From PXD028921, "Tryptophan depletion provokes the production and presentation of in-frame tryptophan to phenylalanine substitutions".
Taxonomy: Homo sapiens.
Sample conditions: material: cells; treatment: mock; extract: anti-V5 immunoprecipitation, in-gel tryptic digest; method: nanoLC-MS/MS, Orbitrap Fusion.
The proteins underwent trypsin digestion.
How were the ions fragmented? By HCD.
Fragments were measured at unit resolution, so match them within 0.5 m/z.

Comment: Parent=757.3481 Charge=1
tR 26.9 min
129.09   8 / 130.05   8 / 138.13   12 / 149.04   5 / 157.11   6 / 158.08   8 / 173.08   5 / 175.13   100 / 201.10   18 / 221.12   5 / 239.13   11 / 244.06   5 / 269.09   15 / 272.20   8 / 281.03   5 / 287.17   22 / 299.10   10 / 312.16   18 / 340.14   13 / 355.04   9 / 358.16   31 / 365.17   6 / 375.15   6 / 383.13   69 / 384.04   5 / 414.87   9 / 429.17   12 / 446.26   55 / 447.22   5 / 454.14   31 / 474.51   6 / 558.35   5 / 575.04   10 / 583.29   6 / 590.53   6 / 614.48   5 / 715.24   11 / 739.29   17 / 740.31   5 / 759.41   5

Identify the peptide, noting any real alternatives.
[-17.0265]-QAEAAER, 99%

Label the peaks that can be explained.
y1-H2O: 157.11
y1-NH3: 158.08
y1: 175.13
y2-NH3: 287.17
b3: 312.16
y3-NH3: 358.16
b4-H2O: 365.17
b4: 383.13
b4 isotope: 384.04
y4-NH3: 429.17
y4: 446.26
y4 isotope: 447.22
b5: 454.14
p-H2O: 739.29

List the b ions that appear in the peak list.
b3, b4 and b5.